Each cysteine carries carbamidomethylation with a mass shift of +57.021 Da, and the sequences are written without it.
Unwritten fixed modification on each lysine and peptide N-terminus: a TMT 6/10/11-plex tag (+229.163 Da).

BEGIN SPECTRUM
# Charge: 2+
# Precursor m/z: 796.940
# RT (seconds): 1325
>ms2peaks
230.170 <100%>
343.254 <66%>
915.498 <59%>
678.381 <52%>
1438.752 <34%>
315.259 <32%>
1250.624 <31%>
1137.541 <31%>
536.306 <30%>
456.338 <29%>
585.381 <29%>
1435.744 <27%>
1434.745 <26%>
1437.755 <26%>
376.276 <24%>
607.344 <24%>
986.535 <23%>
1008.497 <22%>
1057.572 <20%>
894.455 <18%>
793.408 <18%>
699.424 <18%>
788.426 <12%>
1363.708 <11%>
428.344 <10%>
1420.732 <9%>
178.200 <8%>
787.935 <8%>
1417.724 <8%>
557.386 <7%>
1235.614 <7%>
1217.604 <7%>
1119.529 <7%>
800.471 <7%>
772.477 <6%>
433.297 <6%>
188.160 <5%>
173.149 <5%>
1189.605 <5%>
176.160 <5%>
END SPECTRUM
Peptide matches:
- LIENTDAACK - confident, 99%
Modifications: only the fixed ones
Share of listed intensity explained: 80%
Bond coverage: 9 of 9
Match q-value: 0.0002
Protein match: Glutathione S-transferase kappa 1 (Gstk1, Q9DCM2)
Protein's organism: Mus musculus
Precursor neutral mass: 1591.865 Da
Order not shown by the fragments: none
Fragment annotation: y1 = 376.276 | y2 = 536.306 | y3 = 607.344 | y4 = 678.381 | y5 = 793.408 | y6 = 894.455 | y7 = 1008.497 | y8 = 1137.541 | y9 = 1250.624 | b1 = 343.254 | b2 = 456.338 | b3 = 585.381 | b4 = 699.424 | b5 = 800.471 | b6 = 915.498 | b7 = 986.535 | b8 = 1057.572 | b9 = 1217.604 | y8-H2O = 1119.529 | a1 = 315.259 | a2 = 428.344 | a3 = 557.386 | a5 = 772.477 | a9 = 1189.605 | parent-H2O++ = 787.935 | parent-NH3++ = 788.426 | tag ion = 230.170

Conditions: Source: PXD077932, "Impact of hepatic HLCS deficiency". The sample derives from Mus musculus. Conditions of this sample: run type: fraction series; material: liver; genotype: Hlcs floxed; time: 24 h fasted; tmt mix: eGFP-injected control and iCre-injected Hlcs liver knockout; fraction: 1. enzyme=trypsin. The peptide ions were fragmented by HCD; the mass spectrometer was Orbitrap Fusion Lumos.